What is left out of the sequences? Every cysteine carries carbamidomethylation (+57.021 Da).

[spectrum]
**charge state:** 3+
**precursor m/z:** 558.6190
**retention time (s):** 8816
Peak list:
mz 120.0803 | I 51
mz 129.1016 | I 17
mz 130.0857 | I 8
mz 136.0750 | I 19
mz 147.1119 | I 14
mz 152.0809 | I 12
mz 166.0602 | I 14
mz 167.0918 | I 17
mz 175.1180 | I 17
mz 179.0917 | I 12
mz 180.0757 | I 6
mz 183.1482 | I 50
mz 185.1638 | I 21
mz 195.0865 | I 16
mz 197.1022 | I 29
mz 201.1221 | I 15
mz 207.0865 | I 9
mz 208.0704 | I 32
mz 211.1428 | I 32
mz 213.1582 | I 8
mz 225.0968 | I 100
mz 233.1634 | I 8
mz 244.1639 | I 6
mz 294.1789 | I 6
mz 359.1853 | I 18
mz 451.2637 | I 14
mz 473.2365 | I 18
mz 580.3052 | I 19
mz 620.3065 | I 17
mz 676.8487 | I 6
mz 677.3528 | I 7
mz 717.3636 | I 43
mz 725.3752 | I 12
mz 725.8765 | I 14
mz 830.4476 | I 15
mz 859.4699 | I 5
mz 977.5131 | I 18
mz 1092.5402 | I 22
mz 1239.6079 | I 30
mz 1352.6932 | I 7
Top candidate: SHPLFDFIHELYR (confidence 0.99)
PTMs: none
Precursor error: -0.6 ppm
Matched intensity: 72%
Taxon: Sparus aurata
Identified fragments: 120.08 -> imm F, 136.08 -> imm Y, 175.12 -> y1, 183.15 -> int. PL-CO, 197.10 -> a2, 207.09 -> b2-H2O, 211.14 -> int. PL, 225.10 -> b2, 359.19 -> y5++, 451.26 -> y3, 473.24 -> int. PLFD, 580.31 -> y4, 620.31 -> y9++, 676.85 -> y10++, 677.35 -> y10++ iso1, 717.36 -> y5, 725.38 -> y11++, 725.88 -> y11++ iso1, 830.45 -> y6, 977.51 -> y7, 1092.54 -> y8, 1239.61 -> y9, 1352.69 -> y10

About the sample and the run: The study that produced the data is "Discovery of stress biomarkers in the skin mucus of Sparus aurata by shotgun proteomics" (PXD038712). Sampled organism(s): Sparus aurata. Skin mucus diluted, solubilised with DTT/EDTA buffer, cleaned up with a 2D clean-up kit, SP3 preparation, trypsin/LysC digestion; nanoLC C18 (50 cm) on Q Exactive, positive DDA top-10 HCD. The sample: material: skin mucus; treatment: hypoxia. Digestion of the proteins employed trypsin. Acquisition instrument: Q Exactive.